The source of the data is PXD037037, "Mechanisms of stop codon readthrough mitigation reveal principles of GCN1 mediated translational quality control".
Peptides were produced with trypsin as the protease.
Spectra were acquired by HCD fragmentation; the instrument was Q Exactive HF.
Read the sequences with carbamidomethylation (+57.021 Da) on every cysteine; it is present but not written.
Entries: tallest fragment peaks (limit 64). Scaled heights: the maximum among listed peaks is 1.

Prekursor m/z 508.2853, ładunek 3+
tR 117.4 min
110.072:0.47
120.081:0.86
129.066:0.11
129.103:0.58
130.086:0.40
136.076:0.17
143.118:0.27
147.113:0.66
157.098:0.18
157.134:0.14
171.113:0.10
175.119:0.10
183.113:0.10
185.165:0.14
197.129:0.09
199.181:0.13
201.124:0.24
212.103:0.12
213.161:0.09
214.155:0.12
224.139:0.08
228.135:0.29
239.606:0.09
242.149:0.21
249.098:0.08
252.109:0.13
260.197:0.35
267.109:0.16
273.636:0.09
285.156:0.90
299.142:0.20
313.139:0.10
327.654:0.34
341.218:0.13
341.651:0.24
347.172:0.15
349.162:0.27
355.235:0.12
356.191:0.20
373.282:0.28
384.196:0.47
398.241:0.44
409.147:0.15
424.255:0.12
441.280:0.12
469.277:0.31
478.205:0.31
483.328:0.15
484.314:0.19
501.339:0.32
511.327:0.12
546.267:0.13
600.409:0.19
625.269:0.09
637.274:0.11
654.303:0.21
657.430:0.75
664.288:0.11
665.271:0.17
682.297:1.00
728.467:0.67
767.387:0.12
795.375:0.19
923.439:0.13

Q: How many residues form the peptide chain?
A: Length: 14 residues.

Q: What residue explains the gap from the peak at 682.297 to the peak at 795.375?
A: The residue mass of leucine or isoleucine (L/I) is 113.084, which matches the gap of 113.078.

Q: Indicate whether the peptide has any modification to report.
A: No.

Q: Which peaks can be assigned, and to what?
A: imm(H) (110.072) | imm(F) (120.081) | int AG (129.066) | y1-H2O+ (129.103) | y1-NH3+ (130.086) | int GL-CO (143.118) | y1+ (147.113) | int GV (157.098) | int GL (171.113) | b2+ (212.103) | int QL-CO (214.155) | int VQ (228.135) | b4++ (239.606) | int QL (242.149) | int HE-H2O (249.098) | int NH (252.109) | y2+ (260.197) | int HE (267.109) | int GVQ (285.156) | b5++ (313.139) | int VQL (341.218) | b6++ (341.651) | b3+ (349.162) | int QLI (355.235) | int AGVQ (356.191) | y3+ (373.282) | int GVQL (398.241) | y9-NH3++ (441.280) | b4+ (478.205) | y4-H2O+ (483.328) | y4-NH3+ (484.314) | y4+ (501.339) | y5+ (600.409) | b5+ (625.269) | a6+ (654.303) | y6+ (657.430) | b6-H2O+ (664.288) | b6-NH3+ (665.271) | b6+ (682.297) | y7+ (728.467) | a7+ (767.387) | b7+ (795.375) | b9+ (923.439)

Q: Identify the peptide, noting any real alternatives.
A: PNHEFGLAGVQLIK (prob. 99%)

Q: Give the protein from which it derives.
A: Laminin-like protein epi-1 (epi-1, Q21313, Caenorhabditis elegans), residues 1163 to 1176.

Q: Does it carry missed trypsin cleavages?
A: No, none.

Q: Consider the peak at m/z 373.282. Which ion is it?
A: The ion y3+ gives the peak at m/z 373.282; it corresponds to the last 3 residues (LIK), charge 1+.

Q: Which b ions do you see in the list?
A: b2, b3, b4, b5, b6, b7 and b9.